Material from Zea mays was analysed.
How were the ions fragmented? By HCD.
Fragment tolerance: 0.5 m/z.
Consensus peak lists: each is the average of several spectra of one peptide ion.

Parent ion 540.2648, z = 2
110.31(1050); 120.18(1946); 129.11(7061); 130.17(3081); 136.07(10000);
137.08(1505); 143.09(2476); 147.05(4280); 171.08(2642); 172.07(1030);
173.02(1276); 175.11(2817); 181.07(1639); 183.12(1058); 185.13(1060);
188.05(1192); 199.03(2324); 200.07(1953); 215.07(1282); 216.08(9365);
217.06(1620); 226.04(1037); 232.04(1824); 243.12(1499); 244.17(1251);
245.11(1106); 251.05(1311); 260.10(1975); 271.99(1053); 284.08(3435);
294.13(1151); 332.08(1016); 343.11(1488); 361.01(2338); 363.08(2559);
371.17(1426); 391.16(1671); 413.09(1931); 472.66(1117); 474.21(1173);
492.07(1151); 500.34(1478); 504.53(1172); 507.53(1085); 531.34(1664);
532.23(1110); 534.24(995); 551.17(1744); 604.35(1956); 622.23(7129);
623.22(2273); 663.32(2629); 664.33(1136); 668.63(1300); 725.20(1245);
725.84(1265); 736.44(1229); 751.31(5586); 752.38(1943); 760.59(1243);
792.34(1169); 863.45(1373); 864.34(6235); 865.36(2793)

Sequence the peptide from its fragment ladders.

The precursor m/z of 540.2648 at charge 2+ translates to a neutral mass of 1078.515 Da.

y ions: C-terminus first, starting mass water plus a proton (19.018):
y1 147.05: +128.03 = K/Q
y2 260.10: +113.05 = L/I
y3 391.16: +131.06 = M
y? 551.17: +160.01 = a gap, perhaps C + G
y? 622.23: +71.06 = A
y? 751.31: +129.08 = E
y? 864.34: +113.03 = L/I
Gap between the last y ion and the whole peptide (MH+): 215.18 = a gap, perhaps K/Q + S, or N + T

Together the steps give {215.18}LEA{160.01}ML(K/Q), with each open stretch written as its mass. L = Leu or Ile.

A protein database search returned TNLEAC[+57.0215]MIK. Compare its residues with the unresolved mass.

215.18 Da is TN, whose residues add up to 215.091.
160.01 Da is C[+57.0215], whose residues add up to 160.031.
Calculated mass 1078.515 Da; observed 1078.515 Da.

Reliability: 99%
Peak annotations:
129.11 y1-H2O
147.05 y1
188.05 a2
199.03 b2-NH3
216.08 b2
243.12 y2-NH3
260.10 y2
391.16 y3
531.34 p-H2O++
534.24 y4-NH3
551.17 y4
622.23 y5
623.22 y5 M+1
751.31 y6
752.38 y6 M+1
864.34 y7
865.36 y7 M+1